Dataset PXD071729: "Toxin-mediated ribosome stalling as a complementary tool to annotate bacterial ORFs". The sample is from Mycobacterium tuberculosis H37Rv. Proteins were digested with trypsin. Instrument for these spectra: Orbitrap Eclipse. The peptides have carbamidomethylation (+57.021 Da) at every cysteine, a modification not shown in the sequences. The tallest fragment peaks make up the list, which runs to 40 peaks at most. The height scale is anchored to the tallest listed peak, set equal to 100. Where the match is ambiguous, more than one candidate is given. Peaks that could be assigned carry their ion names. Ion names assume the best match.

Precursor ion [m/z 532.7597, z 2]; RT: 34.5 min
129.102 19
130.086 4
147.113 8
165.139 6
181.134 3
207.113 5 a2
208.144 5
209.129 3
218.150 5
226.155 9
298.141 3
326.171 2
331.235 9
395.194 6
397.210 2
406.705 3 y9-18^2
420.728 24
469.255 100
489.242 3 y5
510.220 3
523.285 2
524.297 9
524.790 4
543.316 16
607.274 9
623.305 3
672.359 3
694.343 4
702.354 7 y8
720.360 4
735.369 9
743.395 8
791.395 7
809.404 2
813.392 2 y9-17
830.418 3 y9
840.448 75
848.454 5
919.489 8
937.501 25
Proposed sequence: SFQGGVGEGAR (90%)
Modified residues: none; Precursor error: +0.2 ppm; Share of listed intensity explained: 5%; Cleavages seen: 3 of 10; Measured neutral mass: 1063.505 Da
Probable co-eluting peptide: KPPAEPDLAK (2+), giving y1 147.113, y2 218.150, b2 226.155, y3 331.235, b5 523.285, y5 543.316, y6 672.359, b7 735.369, y7 743.395, y8 840.448, b8 848.454, b9 919.489, y9 937.501